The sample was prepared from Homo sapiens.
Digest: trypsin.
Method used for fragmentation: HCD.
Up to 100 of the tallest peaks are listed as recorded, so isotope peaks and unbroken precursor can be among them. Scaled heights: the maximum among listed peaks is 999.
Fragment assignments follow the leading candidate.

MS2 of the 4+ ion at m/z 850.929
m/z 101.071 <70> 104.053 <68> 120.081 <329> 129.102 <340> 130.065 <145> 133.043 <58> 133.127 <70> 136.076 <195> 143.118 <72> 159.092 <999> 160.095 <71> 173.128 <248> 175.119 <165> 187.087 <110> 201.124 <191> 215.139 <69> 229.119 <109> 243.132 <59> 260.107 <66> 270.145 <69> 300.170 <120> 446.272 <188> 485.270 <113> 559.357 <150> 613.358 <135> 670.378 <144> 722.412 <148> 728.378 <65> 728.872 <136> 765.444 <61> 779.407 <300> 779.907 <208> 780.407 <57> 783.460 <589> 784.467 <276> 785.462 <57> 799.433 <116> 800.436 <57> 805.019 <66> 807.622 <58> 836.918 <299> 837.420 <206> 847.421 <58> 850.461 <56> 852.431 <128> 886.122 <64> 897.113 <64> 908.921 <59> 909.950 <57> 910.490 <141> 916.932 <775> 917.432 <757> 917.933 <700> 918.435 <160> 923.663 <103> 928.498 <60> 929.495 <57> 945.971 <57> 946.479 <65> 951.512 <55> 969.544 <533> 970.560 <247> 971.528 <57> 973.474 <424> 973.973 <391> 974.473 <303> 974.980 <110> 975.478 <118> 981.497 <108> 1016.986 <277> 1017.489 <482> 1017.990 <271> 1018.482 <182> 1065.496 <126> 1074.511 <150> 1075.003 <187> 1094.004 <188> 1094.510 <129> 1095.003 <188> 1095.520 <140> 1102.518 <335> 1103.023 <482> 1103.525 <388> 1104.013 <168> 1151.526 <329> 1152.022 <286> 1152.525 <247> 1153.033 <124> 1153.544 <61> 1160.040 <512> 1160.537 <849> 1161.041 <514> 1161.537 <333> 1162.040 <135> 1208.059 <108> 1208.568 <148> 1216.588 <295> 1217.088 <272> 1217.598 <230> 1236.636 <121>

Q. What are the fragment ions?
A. 175.119 = y1, 446.272 = y4, 559.357 = y5, 722.412 = y6, 910.490 = y8, 728.872 = y12++, 779.407 = y13++, 836.918 = y14++, 916.932 = y15++, 973.474 = y16++, 1016.986 = y17++, 1102.518 = y19++, 1160.040 = y20++, 1216.588 = y21++, 670.378 = b6, 783.460 = b7, 969.544 = b8, 485.270 = b8++, 728.378 = b13++, 1065.496 = y18-NH3++, 1094.004 = y19-NH3++, 1151.526 = y20-NH3++, 1208.059 = y21-NH3++, 765.444 = b7-H2O, 951.512 = b8-H2O, 143.118 = a2, 173.128 = internal SL-CO, 201.124 = internal SL, 215.139 = internal LE-CO, 229.119 = internal LD, 243.132 = internal LE, 300.170 = internal LW, 101.071 = imm Q, 120.081 = imm F, 133.043 = imm C(cam), 136.076 = imm Y, 159.092 = imm W, 160.095 = imm W iso1, 779.907 = y13++ iso1, 780.407 = y13++ iso2, 784.467 = b7 iso1, 837.420 = y14++ iso1, 917.432 = y15++ iso1, 917.933 = y15++ iso2, 918.435 = y15++ iso3, 973.973 = y16++ iso1, 974.473 = y16++ iso2, 974.980 = y16++ iso3, 1017.489 = y17++ iso1, 1017.990 = y17++ iso2, 1094.510 = y19-NH3++ iso1, 1095.003 = y19-NH3++ iso2, 1103.023 = y19++ iso1, 1103.525 = y19++ iso2, 1152.022 = y20-NH3++ iso1, 1152.525 = y20-NH3++ iso2, 1153.033 = y20-NH3++ iso3, 1160.537 = y20++ iso1, 1161.041 = y20++ iso2, 1161.537 = y20++ iso3, 1208.568 = y21-NH3++ iso1, 1217.088 = y21++ iso1, 1217.598 = y21++ iso2

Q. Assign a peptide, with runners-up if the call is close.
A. GLKLEELWLDGNSLC(cam)DTFRDQSTYISAIR (confidence 99%)

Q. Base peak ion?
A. The peak at m/z 159.092 comes from imm W, that is, the immonium ion of tryptophan.